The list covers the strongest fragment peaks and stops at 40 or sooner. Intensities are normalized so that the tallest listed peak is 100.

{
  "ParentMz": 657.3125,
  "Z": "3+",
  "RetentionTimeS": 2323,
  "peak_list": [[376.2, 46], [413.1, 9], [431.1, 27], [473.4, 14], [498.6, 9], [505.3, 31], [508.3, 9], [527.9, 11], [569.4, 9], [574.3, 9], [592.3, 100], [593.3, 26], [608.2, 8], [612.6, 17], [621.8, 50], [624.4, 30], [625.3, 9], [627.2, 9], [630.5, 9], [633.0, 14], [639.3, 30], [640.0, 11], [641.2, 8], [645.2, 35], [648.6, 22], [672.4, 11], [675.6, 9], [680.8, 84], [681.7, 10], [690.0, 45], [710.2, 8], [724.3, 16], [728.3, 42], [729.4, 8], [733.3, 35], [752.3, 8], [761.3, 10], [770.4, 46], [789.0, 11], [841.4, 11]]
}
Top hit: QSSQPAETDSM[+15.9949]SLSEK[+229.1629]
Certainty: high
Monoisotopic mass: 1968.9149 Da | Precursor mass error: +0.4 ppm | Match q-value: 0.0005 | Protein: Zinc finger C3HC-type protein 1 (ZC3HC1, Q86WB0) | Position in protein: 470-485 | Protein's organism: Homo sapiens | Stretches of unproven order: Q1-Q4, P5-E7, T8-L13
Ions assigned:
376.2  y_1+
413.1  b_4-H2O+
431.1  b_4+
505.3  y_2+
574.3  y_3-H2O+
592.3  y_3+
593.3  y_3+ iso1
621.8  y_9++
624.4  b_12-H2O++
680.8  b_13-H2O++
690.0  b_13++
710.2  b_7-H2O+
724.3  b_14-H2O++
728.3  b_7+
729.4  b_7+ iso1
733.3  b_14++
770.4  y_12++
789.0  b_15-H2O++

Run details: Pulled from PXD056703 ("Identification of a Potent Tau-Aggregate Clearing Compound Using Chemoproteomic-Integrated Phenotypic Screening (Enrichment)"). The sample was sourced from Homo sapiens. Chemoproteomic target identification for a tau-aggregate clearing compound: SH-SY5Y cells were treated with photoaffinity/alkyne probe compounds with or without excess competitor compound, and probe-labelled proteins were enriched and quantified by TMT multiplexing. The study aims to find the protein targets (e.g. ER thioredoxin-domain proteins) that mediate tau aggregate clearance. The sample: strain: SH-SY5Y; material: cell lysate; extract: streptavidin enrichment of probe-labelled proteins. The sample was digested using trypsin. Setup: Orbitrap Fusion Lumos, CID. The fragment scans are low resolution (about ±0.5 m/z).